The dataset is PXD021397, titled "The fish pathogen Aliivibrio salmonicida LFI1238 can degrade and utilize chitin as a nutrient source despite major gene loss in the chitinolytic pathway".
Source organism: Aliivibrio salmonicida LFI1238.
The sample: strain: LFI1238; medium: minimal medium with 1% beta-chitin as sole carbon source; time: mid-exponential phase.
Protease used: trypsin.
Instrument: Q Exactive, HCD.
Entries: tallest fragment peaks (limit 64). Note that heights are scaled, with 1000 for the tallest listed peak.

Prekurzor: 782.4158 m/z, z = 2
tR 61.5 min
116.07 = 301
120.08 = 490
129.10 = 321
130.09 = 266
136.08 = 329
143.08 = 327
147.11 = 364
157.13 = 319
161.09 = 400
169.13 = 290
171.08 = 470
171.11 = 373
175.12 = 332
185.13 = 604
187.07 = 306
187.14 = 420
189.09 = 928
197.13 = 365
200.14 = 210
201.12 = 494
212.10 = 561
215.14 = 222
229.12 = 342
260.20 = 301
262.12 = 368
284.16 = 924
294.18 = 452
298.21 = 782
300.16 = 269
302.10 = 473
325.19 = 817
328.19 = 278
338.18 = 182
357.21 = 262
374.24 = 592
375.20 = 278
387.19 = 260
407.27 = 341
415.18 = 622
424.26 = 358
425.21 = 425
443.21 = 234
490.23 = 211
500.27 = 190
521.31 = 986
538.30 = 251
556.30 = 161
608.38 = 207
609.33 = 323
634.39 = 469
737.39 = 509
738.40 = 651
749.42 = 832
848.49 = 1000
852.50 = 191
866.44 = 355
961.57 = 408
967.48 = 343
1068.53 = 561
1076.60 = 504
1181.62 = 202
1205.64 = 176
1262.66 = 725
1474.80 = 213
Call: STIGEDIVDIFNIK
Confidence: 0.99
Lower-ranked matches: n/a
Elemental formula: C70H114N16O24
Calculated mass: 1562.8192 Da
Intensity explained: 48%
Backbone bonds with an ion: 12 of 13
Matched peaks: 848.49 (y7), 521.31 (y4), 189.09 (b2), 284.16 (b3-18), 749.42 (y6), 1262.66 (y11), 415.18 (IGED internal), 374.24 (y3), 1076.60 (y9), 120.08 (immonium F), 302.10 (GED internal), 171.08 (b2-18), 634.39 (y5), 961.57 (y8), 161.09 (a2), 147.11 (y1), 129.10 (y1-18), 260.20 (y2), 328.19 (DIV internal), 375.20 (IFN internal), 300.16 (IGE internal), 130.09 (y1-17), 357.21 (y3-17), 443.21 (DIVD internal), 490.23 (DIFN internal), 1205.64 (y10)